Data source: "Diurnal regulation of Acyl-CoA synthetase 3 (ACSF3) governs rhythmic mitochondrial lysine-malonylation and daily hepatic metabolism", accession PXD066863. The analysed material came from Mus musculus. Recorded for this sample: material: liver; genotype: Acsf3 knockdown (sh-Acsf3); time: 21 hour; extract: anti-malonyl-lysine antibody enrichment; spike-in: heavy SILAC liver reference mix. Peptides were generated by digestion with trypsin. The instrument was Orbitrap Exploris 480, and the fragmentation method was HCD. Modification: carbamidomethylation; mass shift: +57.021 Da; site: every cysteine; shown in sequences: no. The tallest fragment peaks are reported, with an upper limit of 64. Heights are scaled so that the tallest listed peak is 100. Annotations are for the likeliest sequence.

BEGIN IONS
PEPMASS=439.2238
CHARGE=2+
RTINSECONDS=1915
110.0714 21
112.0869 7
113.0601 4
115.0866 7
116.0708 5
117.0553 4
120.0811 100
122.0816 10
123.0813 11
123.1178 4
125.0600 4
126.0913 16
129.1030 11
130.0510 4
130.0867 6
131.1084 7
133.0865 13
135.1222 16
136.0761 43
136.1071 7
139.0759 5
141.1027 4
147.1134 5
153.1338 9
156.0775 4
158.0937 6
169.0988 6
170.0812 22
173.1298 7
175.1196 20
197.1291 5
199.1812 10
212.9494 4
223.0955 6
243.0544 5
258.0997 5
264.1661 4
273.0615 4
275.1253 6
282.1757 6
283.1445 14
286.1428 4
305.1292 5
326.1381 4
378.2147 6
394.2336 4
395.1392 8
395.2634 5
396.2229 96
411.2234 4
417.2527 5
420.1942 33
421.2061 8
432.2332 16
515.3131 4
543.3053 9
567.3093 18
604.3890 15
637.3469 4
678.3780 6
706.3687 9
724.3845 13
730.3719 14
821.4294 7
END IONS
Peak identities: y1+ = 153.1338, y2+ = 282.1757, y3+ = 395.2634, y5+ = 567.3093, y6+ = 730.3719, y1-H2O+ = 135.1222, y1-NH3+ = 136.1071, y2-H2O+ = 264.1661, a2+ = 283.1445, internal-GDL = 286.1428, imm. F = 120.0811, imm. Y = 136.0761
Best candidate: FYGDLEK(+6)
Assignment confidence: probable
Error: +0.7 ppm
Explained intensity: 32%
Backbone bonds with an ion: 5 of 6
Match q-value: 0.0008
From protein: Calreticulin (Calr, P14211)
Taxon: Mus musculus
Observed mass: 876.433 Da
Residues the ladder does not order: G3-D4